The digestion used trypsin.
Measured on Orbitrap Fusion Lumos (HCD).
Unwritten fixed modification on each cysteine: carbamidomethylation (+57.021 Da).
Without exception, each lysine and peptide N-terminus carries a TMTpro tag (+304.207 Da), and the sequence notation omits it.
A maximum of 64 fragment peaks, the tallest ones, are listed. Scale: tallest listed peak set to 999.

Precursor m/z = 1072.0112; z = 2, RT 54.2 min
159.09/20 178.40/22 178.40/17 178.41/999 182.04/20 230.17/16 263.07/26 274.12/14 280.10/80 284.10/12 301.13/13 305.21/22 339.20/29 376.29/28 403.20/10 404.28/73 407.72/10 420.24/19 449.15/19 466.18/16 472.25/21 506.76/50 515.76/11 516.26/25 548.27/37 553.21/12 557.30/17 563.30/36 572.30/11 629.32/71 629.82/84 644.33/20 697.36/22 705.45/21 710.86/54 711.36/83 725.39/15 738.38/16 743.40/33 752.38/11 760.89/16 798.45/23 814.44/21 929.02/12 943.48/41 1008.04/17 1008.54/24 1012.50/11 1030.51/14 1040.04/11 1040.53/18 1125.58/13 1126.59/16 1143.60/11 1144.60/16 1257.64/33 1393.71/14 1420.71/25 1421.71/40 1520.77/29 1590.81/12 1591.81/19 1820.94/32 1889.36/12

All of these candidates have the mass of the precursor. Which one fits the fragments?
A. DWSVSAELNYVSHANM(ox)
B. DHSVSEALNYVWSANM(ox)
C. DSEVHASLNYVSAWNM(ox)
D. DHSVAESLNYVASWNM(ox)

Answer: D
Matched b and y ions by option: 2 for A, 12 for B, 11 for C and 17 for D.

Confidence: 99%
Assigned peaks:
159.09,imm(W)
263.07,y2-NH3
280.10,y2
305.21,tag ion
420.24,b1
449.15,y3-NH3
466.18,y3
553.21,y4
557.30,b2
563.30,b8-H2O^2
572.30,b8^2
629.32,b9^2
629.82,b9^2+i
644.33,b3
710.86,b10^2
711.36,b10^2+i
725.39,b4-H2O
743.40,b4
814.44,b5
943.48,b6
1012.50,b7-H2O
1030.51,b7
1125.58,b8-H2O
1126.59,b8-H2O+i
1143.60,b8
1257.64,b9
1420.71,b10
1421.71,b10+i
1590.81,b12
1591.81,b12+i